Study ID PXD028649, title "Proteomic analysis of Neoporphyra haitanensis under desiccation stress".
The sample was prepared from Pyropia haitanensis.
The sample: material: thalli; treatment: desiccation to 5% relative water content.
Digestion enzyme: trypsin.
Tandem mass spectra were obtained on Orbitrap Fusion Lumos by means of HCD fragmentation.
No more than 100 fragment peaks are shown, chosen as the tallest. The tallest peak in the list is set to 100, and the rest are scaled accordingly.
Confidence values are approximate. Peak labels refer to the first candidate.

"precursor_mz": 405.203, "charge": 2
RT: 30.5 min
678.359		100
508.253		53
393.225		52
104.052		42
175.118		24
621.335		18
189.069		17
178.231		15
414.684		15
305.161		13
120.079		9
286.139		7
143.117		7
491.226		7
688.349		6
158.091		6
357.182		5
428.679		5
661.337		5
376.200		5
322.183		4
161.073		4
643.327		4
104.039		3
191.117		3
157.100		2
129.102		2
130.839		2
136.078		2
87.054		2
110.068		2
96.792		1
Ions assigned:
175.118	y1 +R
322.183	y2 +F
393.225	y3 +A
508.253	y4 +D
621.335	y5 +I
678.359	y6 +G
189.069	b2 +MG
158.091	y1-NH3
305.161	y2-NH3
376.200	y3-NH3
491.226	y4-NH3
661.337	y6-NH3
161.073	a2
286.139	internal GID
104.052	Imm-M
120.079	Imm-F
ID: MGIDAFR [very high, 99%]
Molecular formula: C35H56N10O10S | Calculated mass: 808.3902 Da | Intensity explained: 83% | Bonds covered: 6 of 6 | Precursor neutral mass: 808.391 Da | Order not fixed by the main ion series: none